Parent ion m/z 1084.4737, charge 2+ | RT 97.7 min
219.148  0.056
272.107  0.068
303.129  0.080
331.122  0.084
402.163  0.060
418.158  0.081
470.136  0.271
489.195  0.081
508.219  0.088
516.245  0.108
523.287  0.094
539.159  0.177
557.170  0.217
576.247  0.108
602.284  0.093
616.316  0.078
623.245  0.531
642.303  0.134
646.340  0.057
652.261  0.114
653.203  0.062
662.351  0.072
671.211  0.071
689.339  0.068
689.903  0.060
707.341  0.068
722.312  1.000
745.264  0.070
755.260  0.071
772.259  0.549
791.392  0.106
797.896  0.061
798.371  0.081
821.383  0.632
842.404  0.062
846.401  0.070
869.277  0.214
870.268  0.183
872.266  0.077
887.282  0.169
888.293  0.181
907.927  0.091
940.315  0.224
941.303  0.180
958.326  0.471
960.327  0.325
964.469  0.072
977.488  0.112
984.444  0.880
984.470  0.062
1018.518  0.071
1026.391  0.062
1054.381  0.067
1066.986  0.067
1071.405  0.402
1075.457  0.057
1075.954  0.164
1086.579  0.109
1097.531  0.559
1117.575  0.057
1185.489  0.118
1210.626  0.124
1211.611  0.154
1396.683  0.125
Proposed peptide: C[Pyro-carbamidomethyl]YYSNTDAIIYVVDSMDR
Match probability: 70%
Observed mass: 2166.933 Da
Peaks accounted for:
- y6, 722.31
- y8, 984.44
- y7, 821.38
- y9, 1097.53
- b6, 772.26
- y5, 623.25
- b8, 958.33
- b9, 1071.41
- b3, 470.14
- b8-18, 940.32
- b4, 557.17
- b7-18, 869.28
- b7-17, 870.27
- b7 13C, 888.29
- b8-17, 941.30
- b4-18, 539.16
- b7, 887.28
- prec-17^2, 1075.95
- y12, 1396.68
- y10, 1210.63
- y4, 508.22
- NTD internal, 331.12
- SNTD internal, 418.16
- SNT internal, 303.13
- b5, 671.21
- b9-17, 1054.38
- b5-18, 653.20
- NTDA internal, 402.16
- prec-18^2, 1075.46

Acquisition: Species: Adineta vaga. Sample details: material: whole animal soluble protein extract. The digest was prepared with trypsin. These spectra were measured on timsTOF Pro.